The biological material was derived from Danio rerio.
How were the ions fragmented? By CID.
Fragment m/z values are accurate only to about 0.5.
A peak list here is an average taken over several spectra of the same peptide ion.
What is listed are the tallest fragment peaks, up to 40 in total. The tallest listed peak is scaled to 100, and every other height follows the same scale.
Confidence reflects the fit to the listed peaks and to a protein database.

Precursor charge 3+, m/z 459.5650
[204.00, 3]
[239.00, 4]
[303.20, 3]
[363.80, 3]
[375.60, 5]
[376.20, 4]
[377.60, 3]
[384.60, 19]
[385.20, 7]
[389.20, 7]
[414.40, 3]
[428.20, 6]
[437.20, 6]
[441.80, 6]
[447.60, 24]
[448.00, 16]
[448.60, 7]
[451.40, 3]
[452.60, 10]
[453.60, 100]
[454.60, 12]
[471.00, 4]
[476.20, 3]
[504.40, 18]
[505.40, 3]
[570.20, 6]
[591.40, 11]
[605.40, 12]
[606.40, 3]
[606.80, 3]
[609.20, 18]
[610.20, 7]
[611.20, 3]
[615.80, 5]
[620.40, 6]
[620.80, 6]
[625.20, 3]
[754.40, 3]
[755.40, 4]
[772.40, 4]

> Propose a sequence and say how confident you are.
HTVVGDYTDGKGK
Confidence: secure, 99%

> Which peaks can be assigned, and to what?
* 204.00 = y2
* 239.00 = b2
* 303.20 = y6^2
* 384.60 = y7^2
* 389.20 = y4
* 453.60 = prec-H2O^3
* 476.20 = b5-H2O
* 504.40 = y5
* 505.40 = y5+i
* 605.40 = y6
* 606.40 = y6+i
* 609.20 = b6
* 610.20 = b6+i
* 615.80 = b12^2
* 620.40 = y12^2
* 772.40 = b7

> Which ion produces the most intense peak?
The ion at m/z 453.60 is prec-H2O^3, corresponding to the whole peptide after loss of water.

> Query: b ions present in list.
b2, b6, b7 and b12.